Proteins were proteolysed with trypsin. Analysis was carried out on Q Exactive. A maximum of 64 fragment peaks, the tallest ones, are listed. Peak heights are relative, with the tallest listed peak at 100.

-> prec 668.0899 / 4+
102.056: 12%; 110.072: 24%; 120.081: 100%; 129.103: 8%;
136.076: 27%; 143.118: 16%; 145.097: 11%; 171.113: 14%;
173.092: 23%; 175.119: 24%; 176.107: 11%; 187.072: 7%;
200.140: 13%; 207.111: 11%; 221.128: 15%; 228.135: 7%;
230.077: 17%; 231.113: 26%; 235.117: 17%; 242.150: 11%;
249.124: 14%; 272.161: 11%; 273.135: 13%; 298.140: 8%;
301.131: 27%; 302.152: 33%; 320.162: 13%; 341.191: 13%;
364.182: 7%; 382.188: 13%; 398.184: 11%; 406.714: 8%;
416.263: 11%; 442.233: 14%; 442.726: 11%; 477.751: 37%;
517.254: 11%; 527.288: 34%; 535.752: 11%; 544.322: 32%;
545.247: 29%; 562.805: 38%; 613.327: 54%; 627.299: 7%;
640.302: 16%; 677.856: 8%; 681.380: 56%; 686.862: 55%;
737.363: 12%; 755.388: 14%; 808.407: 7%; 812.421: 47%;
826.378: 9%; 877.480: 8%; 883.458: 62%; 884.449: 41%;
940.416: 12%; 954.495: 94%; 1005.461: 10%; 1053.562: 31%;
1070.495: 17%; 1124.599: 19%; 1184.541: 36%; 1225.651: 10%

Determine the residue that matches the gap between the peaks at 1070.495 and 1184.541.
The spacing of 114.046 matches asparagine (N), whose residue mass is 114.043.

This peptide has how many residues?
Length: 23 residues.

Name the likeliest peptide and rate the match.
FPHYPLEADNIFTAVAAMHQQLR
P(correct): 99%
Not ruled out: -

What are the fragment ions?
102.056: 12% E immonium; 110.072: 24% H immonium; 120.081: 100% F immonium; 129.103: 8% ?;
136.076: 27% Y immonium; 143.118: 16% int. AV-CO; 145.097: 11% int. TA-CO; 171.113: 14% int. AV;
173.092: 23% int. TA; 175.119: 24% y1; 176.107: 11% ?; 187.072: 7% int. AD;
200.140: 13% int. NI-CO; 207.111: 11% ?; 221.128: 15% int. FT-CO; 228.135: 7% int. NI;
230.077: 17% int. DN; 231.113: 26% int. FT-H2O; 235.117: 17% int. PH; 242.150: 11% int. QL;
249.124: 14% int. FT; 272.161: 11% int. TAV; 273.135: 13% int. HY-CO; 298.140: 8% ?;
301.131: 27% int. HY; 302.152: 33% int. FTA-H2O; 320.162: 13% int. FTA; 341.191: 13% y5^2;
364.182: 7% b3-H2O; 382.188: 13% b3; 398.184: 11% int. PHY; 406.714: 8% y6^2;
416.263: 11% y3; 442.233: 14% y7^2; 442.726: 11% ?; 477.751: 37% y8^2;
517.254: 11% a4; 527.288: 34% y9^2; 535.752: 11% b9^2; 544.322: 32% y4;
545.247: 29% b4; 562.805: 38% y10^2; 613.327: 54% y11^2; 627.299: 7% ?;
640.302: 16% ?; 677.856: 8% y12-H2O^2; 681.380: 56% y5; 686.862: 55% y12^2;
737.363: 12% int. PHYPLE; 755.388: 14% b6; 808.407: 7% ?; 812.421: 47% y6;
826.378: 9% ?; 877.480: 8% ?; 883.458: 62% y7; 884.449: 41% y16-H2O^2;
940.416: 12% ?; 954.495: 94% y8; 1005.461: 10% ?; 1053.562: 31% y9;
1070.495: 17% b9; 1124.599: 19% y10; 1184.541: 36% b10; 1225.651: 10% y11

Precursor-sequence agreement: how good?
The theoretical m/z is 668.0878, which gives an error of +3.2 ppm.

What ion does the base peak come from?
That's F immonium at m/z 120.081, in other words the immonium ion of phenylalanine.

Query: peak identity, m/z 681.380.
Peak at m/z 681.380, assigned y5: the last 5 residues (HQQLR), charge 1+.

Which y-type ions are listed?
y1, y3, y4, y5, y6, y7, y8, y9, y10, y11 and y12.